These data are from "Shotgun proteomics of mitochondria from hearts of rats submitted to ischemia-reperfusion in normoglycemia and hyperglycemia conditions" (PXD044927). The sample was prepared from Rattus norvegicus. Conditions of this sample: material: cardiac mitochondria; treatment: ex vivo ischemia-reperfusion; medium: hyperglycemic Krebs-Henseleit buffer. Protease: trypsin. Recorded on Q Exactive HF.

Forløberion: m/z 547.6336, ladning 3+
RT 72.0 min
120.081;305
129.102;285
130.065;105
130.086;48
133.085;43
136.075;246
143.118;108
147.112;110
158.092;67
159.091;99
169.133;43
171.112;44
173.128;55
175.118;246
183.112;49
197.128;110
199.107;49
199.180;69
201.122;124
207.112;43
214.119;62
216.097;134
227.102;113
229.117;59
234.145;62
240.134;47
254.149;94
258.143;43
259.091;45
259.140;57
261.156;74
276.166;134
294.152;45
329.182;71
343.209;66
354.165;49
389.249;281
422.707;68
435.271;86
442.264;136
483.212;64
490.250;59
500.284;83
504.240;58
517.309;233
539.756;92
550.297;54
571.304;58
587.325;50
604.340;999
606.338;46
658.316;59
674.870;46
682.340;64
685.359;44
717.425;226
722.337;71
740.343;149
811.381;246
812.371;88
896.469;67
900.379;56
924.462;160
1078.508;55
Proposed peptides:
  (pyro)-QLEEKEALISQLTR 99%
Modifications: cyclisation to pyroglutamate on the N-terminus
Precursor error: +0.5 ppm
Matched intensity: 56%
Bond coverage: 10 of 13
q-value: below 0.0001
Observed mass: 1639.879 Da
Order not shown by the fragments: Q1-E3, K5-E6
What each peak is: 158.092 (y1-NH3+) | 173.128 (internal-IS-CO) | 175.118 (y1+) | 183.112 (internal-IS-H2O) | 197.128 (a2+) | 201.122 (internal-IS) | 207.112 (b2-H2O+) | 216.097 (internal-SQ) | 240.134 (internal-EK-H2O) | 258.143 (internal-EK) | 259.091 (internal-EE) | 259.140 (y2-NH3+) | 276.166 (y2+) | 329.182 (internal-KEA) | 354.165 (b3+) | 389.249 (y3+) | 442.264 (internal-KEAL) | 483.212 (b4+) | 500.284 (y4-NH3+) | 517.309 (y4+) | 604.340 (y5+) | 717.425 (y6+) | 722.337 (b6-H2O+) | 740.343 (b6+) | 811.381 (b7+) | 896.469 (a8+) | 924.462 (b8+)